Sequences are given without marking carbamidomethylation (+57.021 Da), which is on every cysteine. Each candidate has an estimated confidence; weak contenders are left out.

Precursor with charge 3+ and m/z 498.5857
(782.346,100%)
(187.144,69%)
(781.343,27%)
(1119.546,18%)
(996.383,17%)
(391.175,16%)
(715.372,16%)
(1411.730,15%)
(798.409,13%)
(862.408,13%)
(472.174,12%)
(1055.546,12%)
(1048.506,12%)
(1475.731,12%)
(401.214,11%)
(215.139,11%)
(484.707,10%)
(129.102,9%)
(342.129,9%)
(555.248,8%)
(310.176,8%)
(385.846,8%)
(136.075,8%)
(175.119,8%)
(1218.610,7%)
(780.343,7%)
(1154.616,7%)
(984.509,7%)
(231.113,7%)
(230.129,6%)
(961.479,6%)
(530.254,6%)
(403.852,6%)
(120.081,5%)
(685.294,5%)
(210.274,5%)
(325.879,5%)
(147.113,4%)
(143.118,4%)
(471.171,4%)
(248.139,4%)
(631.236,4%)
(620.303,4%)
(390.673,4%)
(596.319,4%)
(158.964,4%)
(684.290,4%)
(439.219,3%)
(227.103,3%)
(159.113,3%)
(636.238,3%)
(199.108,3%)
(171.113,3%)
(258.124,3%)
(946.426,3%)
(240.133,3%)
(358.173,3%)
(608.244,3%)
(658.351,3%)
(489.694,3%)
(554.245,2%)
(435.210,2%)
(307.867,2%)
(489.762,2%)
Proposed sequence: QFVASVM(ox)GKEPER
Match probability: 99%
Next best: n/a
Modifications: oxidation on M7
Bond coverage: 10 of 12
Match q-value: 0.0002
Protein match: Chaperone protein DnaK (dnaK, A0A060HMF2)
Residues: 328-340
Order not shown by the fragments: Q1-F2, P11-E12
Annotated peaks:
175.119 y1
401.214 y3
530.254 y4
658.351 y5
715.372 y6
862.408 y7
961.479 y8
1048.506 y9
1119.546 y10
1218.610 y11
798.409 y7-CH4SO
984.509 y9-CH4SO
1055.546 y10-CH4SO
1154.616 y11-CH4SO
258.124 b2-H2O
358.173 b3-NH3
248.139 a2
120.081 F immonium

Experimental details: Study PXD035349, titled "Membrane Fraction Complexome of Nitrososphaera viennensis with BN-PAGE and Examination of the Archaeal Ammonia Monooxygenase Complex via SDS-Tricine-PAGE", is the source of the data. Sample origin: Nitrososphaera viennensis EN76. Membrane fractions were isolated by ultracentrifugation, solubilised with DDM and separated by 3-12% BN-PAGE or 15% SDS-Tricine-PAGE. Gel bands were reduced, alkylated and digested with trypsin, chymotrypsin or GluC, then desalted on C18 StageTips. Analysis by nanoLC-MS/MS on a Q Exactive HF-X with HCD. The protease used was trypsin. Fragment m/z values are singly charged equivalents where a charge could be assigned, and as recorded otherwise.